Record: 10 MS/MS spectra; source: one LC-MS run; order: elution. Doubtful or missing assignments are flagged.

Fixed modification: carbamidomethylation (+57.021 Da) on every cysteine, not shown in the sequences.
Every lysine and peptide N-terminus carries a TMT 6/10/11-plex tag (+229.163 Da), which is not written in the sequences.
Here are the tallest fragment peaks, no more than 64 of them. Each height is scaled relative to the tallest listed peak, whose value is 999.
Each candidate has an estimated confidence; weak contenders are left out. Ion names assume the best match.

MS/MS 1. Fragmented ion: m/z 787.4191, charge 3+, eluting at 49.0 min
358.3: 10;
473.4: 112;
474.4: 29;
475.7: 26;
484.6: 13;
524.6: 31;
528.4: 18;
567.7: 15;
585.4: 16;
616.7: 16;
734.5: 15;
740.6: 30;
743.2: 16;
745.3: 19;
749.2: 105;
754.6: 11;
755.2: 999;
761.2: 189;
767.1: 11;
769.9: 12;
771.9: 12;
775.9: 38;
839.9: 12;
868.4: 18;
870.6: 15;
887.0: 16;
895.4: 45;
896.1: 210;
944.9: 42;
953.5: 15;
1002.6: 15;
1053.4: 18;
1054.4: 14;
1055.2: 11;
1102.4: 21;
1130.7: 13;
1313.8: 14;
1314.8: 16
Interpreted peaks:
- 473.4: y2 +PK
- 524.6: y7^2
- 761.2: y12^2
- 944.9: b17^2
- 895.4: b17-H3PO4^2
- 755.2: precursor-H3PO4^3
- 474.4: y2 iso1
Likeliest peptide: QGLGPASTTSPSPGPRS(+79.97)PK
Chance of being right: 75%
Alternatives: QGLGPASTTSPS(+79.97)PGPRSPK [10%]; QGLGPASTTS(+79.97)PSPGPRSPK [5%]

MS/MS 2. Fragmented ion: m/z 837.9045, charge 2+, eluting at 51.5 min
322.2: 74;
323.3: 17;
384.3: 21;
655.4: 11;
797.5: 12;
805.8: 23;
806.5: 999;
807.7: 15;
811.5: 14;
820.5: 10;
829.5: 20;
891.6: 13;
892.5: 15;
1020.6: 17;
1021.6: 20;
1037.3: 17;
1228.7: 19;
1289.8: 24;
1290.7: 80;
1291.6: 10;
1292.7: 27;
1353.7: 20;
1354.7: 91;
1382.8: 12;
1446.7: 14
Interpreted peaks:
- 322.2: y2 +FR
- 655.4: y5 +AM(+15.99)D
- 384.3: b2 +PG
- 891.6: b7
- 1020.6: b8 +E
- 1353.7: b11 +AM(+15.99)D
Likeliest peptide: PGPPPSEEAM(+15.99)DFR
Chance of being right: 80%

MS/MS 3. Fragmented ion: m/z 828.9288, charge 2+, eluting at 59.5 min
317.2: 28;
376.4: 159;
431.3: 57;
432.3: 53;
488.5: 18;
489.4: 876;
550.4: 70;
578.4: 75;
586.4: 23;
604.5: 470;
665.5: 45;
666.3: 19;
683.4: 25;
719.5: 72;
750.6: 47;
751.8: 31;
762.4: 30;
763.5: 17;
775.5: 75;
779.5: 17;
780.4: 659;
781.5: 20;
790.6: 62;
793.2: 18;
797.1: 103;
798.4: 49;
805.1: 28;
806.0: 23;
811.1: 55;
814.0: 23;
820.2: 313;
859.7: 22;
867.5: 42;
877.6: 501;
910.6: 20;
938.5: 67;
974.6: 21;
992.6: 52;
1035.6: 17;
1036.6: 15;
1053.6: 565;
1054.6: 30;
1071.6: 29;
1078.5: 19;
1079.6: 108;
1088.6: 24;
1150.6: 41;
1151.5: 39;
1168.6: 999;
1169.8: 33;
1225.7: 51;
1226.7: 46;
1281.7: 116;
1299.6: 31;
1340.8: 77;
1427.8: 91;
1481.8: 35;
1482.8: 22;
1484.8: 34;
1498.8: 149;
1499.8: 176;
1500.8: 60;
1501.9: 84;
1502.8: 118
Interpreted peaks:
- 376.4: y1 +K
- 489.4: y2 +I
- 604.5: y3 +D
- 719.5: y4 +D
- 790.6: y5 +A
- 877.6: y6 +S
- 992.6: y7 +N(+0.98)
- 1079.6: y8 +S
- 1340.8: y10 +NF
- 317.2: b1 +S
- 431.3: b2 +N
- 578.4: b3 +F
- 665.5: b4 +S
- 780.4: b5 +N(+0.98)
- 867.5: b6 +S
- 938.5: b7 +A
- 1053.6: b8 +D
- 1168.6: b9 +D
- 1281.7: b10 +I
- 586.4: y3-H2O
- 859.7: y6-H2O
- 974.6: y7-H2O
- 762.4: b5-H2O
- 1035.6: b8-H2O
- 1150.6: b9-H2O
- 550.4: a3
- 910.6: a7
- 820.2: precursor-H2O^2
- 666.3: b4 iso1
- 781.5: b5 iso1
- 1054.6: b8 iso1
- 1169.8: b9 iso1
Likeliest peptide: SNFSN(+0.98)SADDIK
Chance of being right: 99%

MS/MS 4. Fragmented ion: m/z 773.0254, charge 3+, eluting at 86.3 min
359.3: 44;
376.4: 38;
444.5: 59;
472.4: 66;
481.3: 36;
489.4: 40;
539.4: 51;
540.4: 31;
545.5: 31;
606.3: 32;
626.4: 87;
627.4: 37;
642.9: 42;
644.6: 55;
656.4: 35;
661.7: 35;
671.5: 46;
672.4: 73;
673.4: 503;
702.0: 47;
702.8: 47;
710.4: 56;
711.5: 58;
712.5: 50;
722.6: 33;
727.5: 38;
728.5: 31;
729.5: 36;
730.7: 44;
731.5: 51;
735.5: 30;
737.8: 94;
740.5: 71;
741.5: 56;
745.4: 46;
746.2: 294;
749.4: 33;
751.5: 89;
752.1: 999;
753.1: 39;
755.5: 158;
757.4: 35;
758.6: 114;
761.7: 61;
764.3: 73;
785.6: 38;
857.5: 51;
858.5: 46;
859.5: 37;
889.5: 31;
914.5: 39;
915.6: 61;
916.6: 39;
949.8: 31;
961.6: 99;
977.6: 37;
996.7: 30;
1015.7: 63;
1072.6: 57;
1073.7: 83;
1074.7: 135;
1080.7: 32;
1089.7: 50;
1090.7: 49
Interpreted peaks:
- 539.4: y4
- 626.4: y5 +S
- 1089.7: y9
- 710.4: b4
- 857.5: b5 +M(+15.99)
- 914.5: b6 +G
- 755.5: y6-H2O
- 627.4: y5 iso1
Likeliest peptide: TFTMM(+15.99)GPSESDNFSHNLR isolated at M+1
Chance of being right: 30%
Alternatives: TFTM(+15.99)MGPSESDNFSHNLR isolated at M+1 [5%]

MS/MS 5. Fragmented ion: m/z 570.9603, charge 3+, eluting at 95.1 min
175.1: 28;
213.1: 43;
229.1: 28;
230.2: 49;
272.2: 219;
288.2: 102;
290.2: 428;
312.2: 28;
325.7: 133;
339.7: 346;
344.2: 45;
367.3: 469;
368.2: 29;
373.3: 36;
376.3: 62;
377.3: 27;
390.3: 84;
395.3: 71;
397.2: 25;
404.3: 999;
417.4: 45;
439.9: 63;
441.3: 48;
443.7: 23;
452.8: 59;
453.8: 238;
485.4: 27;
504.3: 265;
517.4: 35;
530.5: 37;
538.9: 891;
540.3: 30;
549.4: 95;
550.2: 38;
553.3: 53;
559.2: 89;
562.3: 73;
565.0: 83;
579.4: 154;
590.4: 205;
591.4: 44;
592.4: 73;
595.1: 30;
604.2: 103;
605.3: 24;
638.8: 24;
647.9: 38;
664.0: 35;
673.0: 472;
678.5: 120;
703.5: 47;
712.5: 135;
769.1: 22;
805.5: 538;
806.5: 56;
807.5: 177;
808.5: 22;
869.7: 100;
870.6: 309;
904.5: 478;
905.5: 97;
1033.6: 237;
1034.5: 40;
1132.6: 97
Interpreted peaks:
- 175.1: y1 +R
- 288.2: y2 +L
- 417.4: y3 +E
- 504.3: y4 +S
- 805.5: y7 +D(-18.01)GF
- 904.5: y8 +V
- 452.8: y8^2
- 1033.6: y9 +E
- 517.4: y9^2
- 1132.6: y10 +V
- 673.0: y12^2 +PD
- 367.3: b1 +H
- 579.4: b3 +PD
- 290.2: b3^2
- 678.5: b4 +V
- 339.7: b4^2
- 807.5: b5 +E
- 404.3: b5^2
- 453.8: b6^2 +V
- 604.2: b9^2 +D(-18.01)GF
- 647.9: b10^2 +S
- 712.5: b11^2 +E
- 769.1: b12^2 +L
- 638.8: b10-H2O^2
- 703.5: b11-H2O^2
- 565.0: precursor-H2O^3
- 368.2: b1 iso1
- 806.5: y7 iso1
- 808.5: b5 iso1
- 905.5: y8 iso1
- 1034.5: y9 iso1
Likeliest peptide: HPDVEVD(-18.01)GFSELR
Chance of being right: 85%

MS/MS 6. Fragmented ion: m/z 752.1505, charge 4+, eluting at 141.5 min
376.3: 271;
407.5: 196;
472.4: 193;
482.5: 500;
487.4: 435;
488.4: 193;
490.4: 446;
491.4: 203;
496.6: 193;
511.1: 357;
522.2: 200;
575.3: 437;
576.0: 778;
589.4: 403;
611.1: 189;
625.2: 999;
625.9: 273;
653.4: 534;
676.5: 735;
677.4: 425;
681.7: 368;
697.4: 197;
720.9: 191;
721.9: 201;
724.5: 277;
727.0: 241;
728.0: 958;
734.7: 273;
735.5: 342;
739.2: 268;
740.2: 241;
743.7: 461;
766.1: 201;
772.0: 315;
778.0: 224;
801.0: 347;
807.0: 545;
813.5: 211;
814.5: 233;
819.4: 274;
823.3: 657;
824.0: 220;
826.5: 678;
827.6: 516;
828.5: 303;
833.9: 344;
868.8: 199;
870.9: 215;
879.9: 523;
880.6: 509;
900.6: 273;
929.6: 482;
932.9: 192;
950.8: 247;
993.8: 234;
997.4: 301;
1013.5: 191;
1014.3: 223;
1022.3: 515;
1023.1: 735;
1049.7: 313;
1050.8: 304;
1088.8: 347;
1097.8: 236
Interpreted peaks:
- 376.3: y1 +K
- 490.4: y2 +N
- 589.4: y3 +V
- 676.5: y4 +S
- 813.5: y5 +H
- 407.5: y5^2
- 900.6: y6 +S
- 823.3: y12^2
- 879.9: y13^2 +I
- 993.8: y15^2 +EV
- 1022.3: y16^2 +G
- 487.4: b3 +SAV
- 697.4: b5 +PL
- 826.5: b6 +E
- 482.5: b7^2 +H
- 625.2: b10^2 +GEV
- 739.2: b12^2 +ID
- 868.8: b14^2 +CV
- 932.9: b15^2 +Q
- 997.4: b16^2 +E
- 472.4: y2-H2O
- 511.1: b8^2 or y11^3
- 681.7: b11^2 or y16^3
- 488.4: b3 iso1
- 677.4: y4 iso1
Likeliest peptide: SAVPLEHGEVIDCVQELSHSVNK
Chance of being right: 99%

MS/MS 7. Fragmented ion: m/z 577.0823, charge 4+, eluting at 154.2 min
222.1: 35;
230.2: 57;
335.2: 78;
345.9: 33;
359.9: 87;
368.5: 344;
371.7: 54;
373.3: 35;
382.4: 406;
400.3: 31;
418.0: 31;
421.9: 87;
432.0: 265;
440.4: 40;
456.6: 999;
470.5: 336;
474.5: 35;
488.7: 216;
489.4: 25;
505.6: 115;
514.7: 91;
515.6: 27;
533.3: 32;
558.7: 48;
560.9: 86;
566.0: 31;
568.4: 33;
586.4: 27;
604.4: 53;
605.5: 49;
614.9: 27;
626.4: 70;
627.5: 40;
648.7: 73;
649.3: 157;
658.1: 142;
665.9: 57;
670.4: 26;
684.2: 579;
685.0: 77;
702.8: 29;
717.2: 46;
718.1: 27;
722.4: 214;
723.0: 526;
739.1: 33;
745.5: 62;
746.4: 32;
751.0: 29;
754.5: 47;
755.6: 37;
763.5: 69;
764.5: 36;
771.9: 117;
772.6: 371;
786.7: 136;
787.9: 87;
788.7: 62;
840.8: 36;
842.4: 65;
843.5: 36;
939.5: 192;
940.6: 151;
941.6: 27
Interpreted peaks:
- 335.2: y2 +CR
- 842.4: y7
- 421.9: y7^2
- 939.5: y8 +P
- 470.5: y8^2
- 649.3: y9^2 +K
- 722.4: y10^2 +F
- 560.9: y12^3 +HV
- 440.4: b2 +PL
- 626.4: b3 +W
- 763.5: b4 +H
- 382.4: b4^2
- 432.0: b5^2 +V
- 505.6: b6^2 +F
- 684.2: b7^2 +K
- 456.6: b7^3
- 658.1: b13^3
- 771.9: y11^2 or b9-H2O^2
- 764.5: b4 iso1
- 843.5: y7 iso1
Likeliest peptide: PLWHVFKPPPALECR
Chance of being right: 99%

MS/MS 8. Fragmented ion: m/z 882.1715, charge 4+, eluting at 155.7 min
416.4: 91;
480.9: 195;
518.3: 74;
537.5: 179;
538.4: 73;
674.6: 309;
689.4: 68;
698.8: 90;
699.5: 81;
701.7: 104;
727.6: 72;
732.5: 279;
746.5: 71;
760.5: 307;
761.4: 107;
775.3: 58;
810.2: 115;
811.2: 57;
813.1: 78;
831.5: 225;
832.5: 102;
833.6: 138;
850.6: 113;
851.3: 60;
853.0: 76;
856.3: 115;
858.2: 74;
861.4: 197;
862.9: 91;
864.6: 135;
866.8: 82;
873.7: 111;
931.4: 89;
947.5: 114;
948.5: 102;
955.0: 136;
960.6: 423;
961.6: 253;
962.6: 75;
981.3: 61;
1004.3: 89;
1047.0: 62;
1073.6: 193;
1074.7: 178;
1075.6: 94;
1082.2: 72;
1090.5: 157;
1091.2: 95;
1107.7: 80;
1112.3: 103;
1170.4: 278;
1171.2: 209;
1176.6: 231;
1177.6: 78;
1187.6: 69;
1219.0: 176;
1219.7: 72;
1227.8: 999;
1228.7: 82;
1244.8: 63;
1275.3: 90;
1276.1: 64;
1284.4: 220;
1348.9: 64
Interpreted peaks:
- 518.3: y4
- 746.5: y6 +NN
- 947.5: y8 +NS
- 1176.6: y10 +TQ
- 727.6: y12^2 +NY
- 955.0: y16^2
- 1004.3: y17^2 +V
- 1090.5: y19^2 +N(+0.98)G
- 1170.4: y20^2 +C
- 689.4: b5
- 760.5: b6 +A
- 831.5: b7 +A
- 416.4: b7^2
- 960.6: b8 +E
- 1073.6: b9 +I
- 1187.6: b10 +N
- 674.6: b11^2 +C
- 866.8: b15^2
- 833.6: y7 or y14^2
- 761.4: b6 iso1
- 832.5: b7 iso1
- 961.6: b8 iso1
- 1177.6: y10 iso1
Likeliest peptide: DTEGGAAEINCN(+0.98)GVIEVINYTQNSNNETLR
Chance of being right: 30%
Alternatives: DTEGGAAEINCNGVIEVIN(+0.98)YTQNSNNETLR [5%]

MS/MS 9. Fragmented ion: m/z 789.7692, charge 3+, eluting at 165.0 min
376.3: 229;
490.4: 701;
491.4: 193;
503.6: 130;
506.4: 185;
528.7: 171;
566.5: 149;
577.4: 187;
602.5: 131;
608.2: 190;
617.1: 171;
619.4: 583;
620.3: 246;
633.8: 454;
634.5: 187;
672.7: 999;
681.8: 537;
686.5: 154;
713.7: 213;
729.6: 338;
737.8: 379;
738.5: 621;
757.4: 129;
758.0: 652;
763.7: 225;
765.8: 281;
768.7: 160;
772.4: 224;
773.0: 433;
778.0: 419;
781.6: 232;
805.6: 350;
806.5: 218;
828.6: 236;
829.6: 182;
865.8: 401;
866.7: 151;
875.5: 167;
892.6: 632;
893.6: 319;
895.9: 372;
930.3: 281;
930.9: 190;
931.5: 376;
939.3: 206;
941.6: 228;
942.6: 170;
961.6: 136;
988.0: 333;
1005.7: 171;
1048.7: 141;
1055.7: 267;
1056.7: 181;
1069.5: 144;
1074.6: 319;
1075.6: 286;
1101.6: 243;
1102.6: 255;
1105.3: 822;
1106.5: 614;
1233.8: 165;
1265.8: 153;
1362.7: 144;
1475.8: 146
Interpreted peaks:
- 686.5: y4
- 757.4: y5 +A
- 828.6: y6 +A
- 1055.7: y9 +GGL
- 528.7: y9^2
- 1265.8: y11 +PL
- 633.8: y11^2
- 895.9: y15^2
- 930.9: y16^2 +A
- 988.0: y17^2 +L
- 506.4: b2 +YL
- 577.4: b3 +A
- 634.5: b4 +G
- 781.6: b5 +F
- 1101.6: b7 +CC
- 805.6: b13^2
- 713.7: y12^2 or b11^2
- 941.6: y7 or b6
- 1056.7: y9 iso1
Likeliest peptide: YLAGFCCPLGGLAAGKPR isolated at M+1
Chance of being right: 99%

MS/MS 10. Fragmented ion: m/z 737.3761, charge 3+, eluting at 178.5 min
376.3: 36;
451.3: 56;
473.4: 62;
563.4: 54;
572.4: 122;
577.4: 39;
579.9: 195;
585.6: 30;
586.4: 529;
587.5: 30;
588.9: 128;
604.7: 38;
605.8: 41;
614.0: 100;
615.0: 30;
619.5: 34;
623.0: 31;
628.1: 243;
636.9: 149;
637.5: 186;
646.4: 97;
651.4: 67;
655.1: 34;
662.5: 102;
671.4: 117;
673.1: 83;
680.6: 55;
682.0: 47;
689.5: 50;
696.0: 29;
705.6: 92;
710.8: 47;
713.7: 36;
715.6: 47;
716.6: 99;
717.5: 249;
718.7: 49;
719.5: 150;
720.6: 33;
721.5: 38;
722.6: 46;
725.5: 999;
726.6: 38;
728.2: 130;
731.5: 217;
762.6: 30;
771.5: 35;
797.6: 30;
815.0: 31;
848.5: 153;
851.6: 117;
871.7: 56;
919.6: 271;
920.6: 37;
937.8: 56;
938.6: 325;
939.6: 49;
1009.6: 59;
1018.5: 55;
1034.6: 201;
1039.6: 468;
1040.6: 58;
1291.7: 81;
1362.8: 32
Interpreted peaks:
- 451.3: y3 +FER
- 651.4: y5 +SL
- 851.6: y7 +IS
- 938.6: y8 +S
- 1039.6: y9 +T
- 588.9: y10^2 +H
- 1291.7: y11 +N(+0.98)
- 646.4: y11^2
- 1362.8: y12 +A
- 682.0: y12^2
- 473.4: b3 +VSG
- 717.5: b5 +LM
- 848.5: b6 +M
- 919.6: b7 +A
- 1034.6: b8 +N(+0.98)
- 636.9: b10^2 +HT
- 680.6: b11^2 +S
- 1018.5: b17^2
- 721.5: y6-NH3
- 579.9: y10-H2O^2
- 673.1: y12-H2O^2
- 577.4: b9-H2O^2
- 671.4: b11-H2O^2
- 728.2: b12-H2O^2
- 771.5: b13-H2O^2
- 815.0: b14-H2O^2
- 689.5: a5
- 586.4: b4 or b9^2
- 628.1: b10-H2O^2 or y17^3
- 731.5: precursor-H2O^3
- 939.6: y8 iso1
- 1040.6: y9 iso1
Likeliest peptide: VSGLMMAN(+0.98)HTSISSLFER
Chance of being right: 99%

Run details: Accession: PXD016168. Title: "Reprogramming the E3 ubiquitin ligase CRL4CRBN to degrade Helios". Species: Homo sapiens. Recorded for this sample: run type: fraction series; strain: Jurkat; material: cells; health: T-cell acute lymphoblastic leukemia cell line; time: 4 hours; tmt channels: vehicle (DMSO) x3, ALV1 1 µM, ALV2 1 µM; fraction: 20. Proteolytic enzyme: trypsin. Spectra were recorded on Orbitrap Fusion Lumos using CID fragmentation. Expect fragment mass errors of up to 0.5 m/z.